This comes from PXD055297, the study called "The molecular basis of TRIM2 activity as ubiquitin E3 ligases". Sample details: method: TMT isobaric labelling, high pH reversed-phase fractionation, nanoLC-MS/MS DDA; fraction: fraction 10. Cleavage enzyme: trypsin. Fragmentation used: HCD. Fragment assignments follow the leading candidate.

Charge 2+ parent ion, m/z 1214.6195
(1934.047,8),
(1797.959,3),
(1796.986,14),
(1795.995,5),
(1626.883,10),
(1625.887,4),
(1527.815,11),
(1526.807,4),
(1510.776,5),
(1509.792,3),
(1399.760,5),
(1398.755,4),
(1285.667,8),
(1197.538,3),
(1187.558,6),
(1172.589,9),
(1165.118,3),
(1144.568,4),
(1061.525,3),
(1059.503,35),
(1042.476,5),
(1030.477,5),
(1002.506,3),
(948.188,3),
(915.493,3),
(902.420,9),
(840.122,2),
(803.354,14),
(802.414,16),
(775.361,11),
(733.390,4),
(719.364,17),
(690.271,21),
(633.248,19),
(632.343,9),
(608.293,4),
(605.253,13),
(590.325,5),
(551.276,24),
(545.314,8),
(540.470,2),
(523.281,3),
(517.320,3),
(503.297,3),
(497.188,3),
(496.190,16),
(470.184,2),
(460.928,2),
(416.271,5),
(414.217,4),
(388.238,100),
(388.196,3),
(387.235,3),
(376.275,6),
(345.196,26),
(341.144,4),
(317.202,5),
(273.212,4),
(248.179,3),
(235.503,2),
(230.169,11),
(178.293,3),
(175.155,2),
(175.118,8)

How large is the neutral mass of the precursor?
First m/z − 1.00728, then × 2: 2427.224 Da.

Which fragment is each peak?
y10 1059.503; b1 345.196; b4 690.271; b3 633.248; y7 719.364; b2 496.190; b5 803.354; a3 605.253; whole tag 230.169; a5 775.361; y11 1172.589; b6 902.420; y1 175.118; y12 1285.667; y6 590.325; y10-NH3 1042.476; y17 1795.995; y13 isotope 1399.760; b7 1030.477; a1 317.202; PQD internal 341.144; y15 1625.887; y14 1526.807; y13 1398.755; y14-NH3 1509.792; y5 503.297; PQDE internal 470.184

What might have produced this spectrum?
(tmt)-DC(triox)HGLVQILIPQDESAASVR (prob. 90%)

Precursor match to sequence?
Calc. m/z 1214.6206, error -0.9 ppm.

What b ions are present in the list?
b1, b2, b3, b4, b5, b6 and b7.

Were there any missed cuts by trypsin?
There are none.

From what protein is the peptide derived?
Aspartate--tRNA ligase, mitochondrial (Dars2, Q8BIP0, Mus musculus), residues 84 to 103.